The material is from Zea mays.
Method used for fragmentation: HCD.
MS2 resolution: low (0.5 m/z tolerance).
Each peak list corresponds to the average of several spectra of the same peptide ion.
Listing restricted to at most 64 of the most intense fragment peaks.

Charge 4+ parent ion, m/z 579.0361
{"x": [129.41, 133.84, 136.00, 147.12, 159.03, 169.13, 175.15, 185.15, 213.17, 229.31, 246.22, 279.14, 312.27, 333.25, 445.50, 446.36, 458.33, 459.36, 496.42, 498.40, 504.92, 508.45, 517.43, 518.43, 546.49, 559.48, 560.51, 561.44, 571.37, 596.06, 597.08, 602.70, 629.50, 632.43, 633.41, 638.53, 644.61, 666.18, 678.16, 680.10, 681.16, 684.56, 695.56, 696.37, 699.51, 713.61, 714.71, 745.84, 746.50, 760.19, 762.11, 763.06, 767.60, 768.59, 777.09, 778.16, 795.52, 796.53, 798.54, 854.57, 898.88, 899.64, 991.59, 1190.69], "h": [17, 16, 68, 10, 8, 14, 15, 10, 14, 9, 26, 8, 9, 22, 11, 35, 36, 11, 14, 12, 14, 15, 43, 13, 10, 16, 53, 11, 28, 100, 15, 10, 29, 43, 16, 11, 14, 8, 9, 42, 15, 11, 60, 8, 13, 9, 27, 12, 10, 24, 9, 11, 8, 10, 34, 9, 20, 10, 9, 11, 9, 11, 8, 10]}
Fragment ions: y1 = 175.15; y2 = 246.22; y3 = 333.25; y4 = 446.36; y5 = 517.43; y6 = 632.43; y7 = 795.52; b3++ = 185.15; b4 = 498.40; b5 = 629.50; b8 = 854.57; b9 = 991.59; b9++ = 496.42; b10++ = 560.51; b11 = 1190.69; b11++ = 596.06; b12++ = 644.61; b13++ = 680.10; b14++ = 760.19; Imm-Y = 136.00; y5 isotope = 518.43; y6 isotope = 633.41; y7 isotope = 796.53
Peptide candidates:
  RVLEMPGAHQAPAC(cam)YDALSAR (99%)
PTMs: carbamidomethylation on C14 | Monoisotopic mass: 2312.1154 Da | Bond coverage: 16 of 20